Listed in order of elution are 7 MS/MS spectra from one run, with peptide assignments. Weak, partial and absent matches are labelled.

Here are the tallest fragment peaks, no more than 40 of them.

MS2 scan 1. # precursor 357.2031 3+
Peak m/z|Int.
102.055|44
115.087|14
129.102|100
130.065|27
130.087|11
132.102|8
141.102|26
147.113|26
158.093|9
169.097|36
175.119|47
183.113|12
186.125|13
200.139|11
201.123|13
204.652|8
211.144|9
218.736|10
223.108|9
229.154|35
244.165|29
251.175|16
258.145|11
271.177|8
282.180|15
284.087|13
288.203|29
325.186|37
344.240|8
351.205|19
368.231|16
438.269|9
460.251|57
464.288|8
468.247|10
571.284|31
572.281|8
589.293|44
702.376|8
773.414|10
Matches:
  AKPALED(+57.02)LR, 40%
  anything else, 60%
Fragment assignments:
E immonium	102.055
y1-NH3	158.093
y1	175.119
b2-NH3	183.113
b2	200.139
y2-NH3	271.177
int(PAL)	282.180
y2	288.203
p-H2O+++	351.205
b4	368.231
y3	460.251
b5-NH3	464.288
y4-H2O	571.284
y4	589.293
y5	702.376
y6	773.414

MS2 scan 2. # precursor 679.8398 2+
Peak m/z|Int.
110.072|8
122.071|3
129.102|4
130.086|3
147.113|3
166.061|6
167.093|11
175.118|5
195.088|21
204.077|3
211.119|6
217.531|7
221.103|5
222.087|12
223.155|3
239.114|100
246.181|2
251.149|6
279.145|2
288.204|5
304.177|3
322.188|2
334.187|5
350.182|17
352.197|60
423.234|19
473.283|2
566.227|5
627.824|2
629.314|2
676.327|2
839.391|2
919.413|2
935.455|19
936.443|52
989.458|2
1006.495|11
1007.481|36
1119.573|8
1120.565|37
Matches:
  THLAPYSDE(+57.02)LR, 45%
  THLAPYSD(+57.02)ELR, 30%
  anything else, 25%
The peaks do not settle the modification site.
Fragment assignments for the first candidate:
H immonium	110.072
y1	175.118
a2	211.119
b2-H2O	221.103
int(HL-CO)	223.155
b2	239.114
int(HL)	251.149
y2	288.204
int(HLA)	322.188
b3-H2O	334.187
b3	352.197
b4	423.234
y10++	629.314
y5	676.327
y6	839.391
y7-NH3	919.413
y7	936.443
y8-H2O	989.458
y8	1007.481
y9	1120.565

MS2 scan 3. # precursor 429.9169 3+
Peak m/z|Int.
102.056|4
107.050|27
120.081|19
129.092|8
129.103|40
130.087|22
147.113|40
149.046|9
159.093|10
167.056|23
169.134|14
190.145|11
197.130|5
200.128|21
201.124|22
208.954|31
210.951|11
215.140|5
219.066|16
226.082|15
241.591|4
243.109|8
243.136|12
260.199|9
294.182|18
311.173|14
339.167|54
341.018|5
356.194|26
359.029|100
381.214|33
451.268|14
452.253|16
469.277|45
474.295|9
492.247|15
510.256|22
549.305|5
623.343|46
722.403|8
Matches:
  (+57.02)-QGLLPVLESFK, 45%
  anything else, 55%
Fragment assignments:
E immonium	102.056
F immonium	120.081
y1-H2O	129.103
y1-NH3	130.087
y1	147.113
int(PV-CO)	169.134
int(PV)	197.130
int(LE-CO)	215.140
b2-NH3	226.082
b2	243.109
int(LE)	243.136
y2	294.182
b3-NH3	339.167
b3	356.194
y3	381.214
b4-H2O	451.268
b4-NH3	452.253
b4	469.277
y4-H2O	492.247
y4	510.256
b5-NH3	549.305
y5	623.343

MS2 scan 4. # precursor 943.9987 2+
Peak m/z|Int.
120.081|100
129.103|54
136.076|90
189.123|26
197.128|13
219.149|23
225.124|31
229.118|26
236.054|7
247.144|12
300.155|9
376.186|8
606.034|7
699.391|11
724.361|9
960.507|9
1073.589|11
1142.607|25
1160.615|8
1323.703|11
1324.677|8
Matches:
  KAGTELVNFLSYFVELG, 90%
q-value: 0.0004; Cleavage: one end was not made by the enzyme
Fragment assignments:
F immonium	120.081
Y immonium	136.076
y2	189.123
int(FV-CO)	219.149
int(VE)	229.118
int(FV)	247.144
y3-H2O	300.155
int(FVE)	376.186
b7	699.391
b9	960.507
b10	1073.589
b11-H2O	1142.607
b11	1160.615
b12	1323.703

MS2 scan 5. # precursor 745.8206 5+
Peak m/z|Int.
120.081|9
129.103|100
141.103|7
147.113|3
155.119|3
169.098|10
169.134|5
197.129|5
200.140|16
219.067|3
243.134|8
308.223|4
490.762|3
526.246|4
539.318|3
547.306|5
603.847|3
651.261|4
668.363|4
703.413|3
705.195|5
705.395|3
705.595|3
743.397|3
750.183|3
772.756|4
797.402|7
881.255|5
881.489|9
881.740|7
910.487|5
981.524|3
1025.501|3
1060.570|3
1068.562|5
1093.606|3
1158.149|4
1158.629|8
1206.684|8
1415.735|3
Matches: unassigned

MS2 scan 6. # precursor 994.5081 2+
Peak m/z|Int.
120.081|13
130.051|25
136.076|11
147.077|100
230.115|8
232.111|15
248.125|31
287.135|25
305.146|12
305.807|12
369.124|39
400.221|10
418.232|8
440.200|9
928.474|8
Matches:
  AGTELVNFLSYFVELGTQ, 90%
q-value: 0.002; Cleavage: one end was not made by the enzyme
Fragment assignments:
F immonium	120.081
y1-NH3	130.051
Y immonium	136.076
y1	147.077
b3	230.115
y2	248.125
y3-H2O	287.135
y3	305.146
y4-H2O	400.221
y4	418.232
b9-NH3	928.474

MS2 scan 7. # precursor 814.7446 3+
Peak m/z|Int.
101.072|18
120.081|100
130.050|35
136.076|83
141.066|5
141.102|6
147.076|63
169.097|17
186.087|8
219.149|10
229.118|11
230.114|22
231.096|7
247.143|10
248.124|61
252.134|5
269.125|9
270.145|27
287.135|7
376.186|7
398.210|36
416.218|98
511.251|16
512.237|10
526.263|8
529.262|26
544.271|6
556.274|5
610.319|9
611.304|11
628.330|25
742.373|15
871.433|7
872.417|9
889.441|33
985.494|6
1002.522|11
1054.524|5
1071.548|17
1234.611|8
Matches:
  (+57.02)-AGTELVNFLSYFVELGTQPATQ, 25%
  anything else, 75%
Fragment assignments:
a1	101.072
F immonium	120.081
y1-NH3	130.050
Y immonium	136.076
int(PA-CO)	141.102
y1	147.076
int(PA)	169.097
b2	186.087
int(FV-CO)	219.149
int(VE)	229.118
y2-H2O	230.114
y2-NH3	231.096
int(FV)	247.143
y2	248.124
int(PAT-H2O)	252.134
b3-H2O	269.125
int(PAT)	270.145
b3	287.135
int(FVE)	376.186
y4	416.218
b5-H2O	511.251
y5-H2O	526.263
b5	529.262
y5	544.271
b6-H2O	610.319
b6	628.330
b7	742.373
b8-H2O	871.433
b8-NH3	872.417
b8	889.441
b9-NH3	985.494
b9	1002.522
b10-H2O	1071.548
b11-H2O	1234.611

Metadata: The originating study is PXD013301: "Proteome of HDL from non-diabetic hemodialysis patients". The sample was obtained from Homo sapiens. Recorded for this sample: material: HDL from plasma; clinical group: hemodialysis, non-diabetic. The proteins were cleaved with trypsin. The mass spectrometer was Q Exactive.